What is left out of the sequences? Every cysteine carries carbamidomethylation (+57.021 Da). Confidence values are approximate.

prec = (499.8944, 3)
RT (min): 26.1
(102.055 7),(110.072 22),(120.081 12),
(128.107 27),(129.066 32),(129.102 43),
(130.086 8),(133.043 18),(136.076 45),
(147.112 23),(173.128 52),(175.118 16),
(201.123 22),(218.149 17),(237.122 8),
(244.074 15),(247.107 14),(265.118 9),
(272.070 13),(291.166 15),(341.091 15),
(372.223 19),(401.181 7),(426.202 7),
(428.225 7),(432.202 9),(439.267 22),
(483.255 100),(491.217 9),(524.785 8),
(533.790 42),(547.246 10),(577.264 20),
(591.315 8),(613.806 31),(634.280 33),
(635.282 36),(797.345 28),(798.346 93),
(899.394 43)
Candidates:
1) [-17.0265]-QCCGTRPQVHSGK	high
Modified residues: cyclisation to pyroglutamate on the N-terminus | Intensity explained: 25% | Order not shown by the fragments: Q1-C2, G4-V9, S11-G12
Assigned peaks:
(102.055 7) "?",(110.072 22) "immonium H",(120.081 12) "?",
(128.107 27) "?",(129.066 32) "?",(129.102 43) "y(1)-18",
(130.086 8) "y(1)-17",(133.043 18) "immonium C(cam)",(136.076 45) "?",
(147.112 23) "y(1)",(173.128 52) "?",(175.118 16) "?",
(201.123 22) "?",(218.149 17) "?",(237.122 8) "?",
(244.074 15) "a(2)",(247.107 14) "?",(265.118 9) "?",
(272.070 13) "b(2)",(291.166 15) "y(3)",(341.091 15) "?",
(372.223 19) "?",(401.181 7) "?",(426.202 7) "?",
(428.225 7) "y(4)",(432.202 9) "?",(439.267 22) "?",
(483.255 100) "?",(491.217 9) "?",(524.785 8) "y(10)-18^2",
(533.790 42) "y(10)^2",(547.246 10) "?",(577.264 20) "?",
(591.315 8) "?",(613.806 31) "y(11)^2",(634.280 33) "?",
(635.282 36) "?",(797.345 28) "?",(798.346 93) "?",
(899.394 43) "?"

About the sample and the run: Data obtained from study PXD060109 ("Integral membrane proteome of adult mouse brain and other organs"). The sample analysed here came from Mus musculus. The peptides result from digestion with trypsin.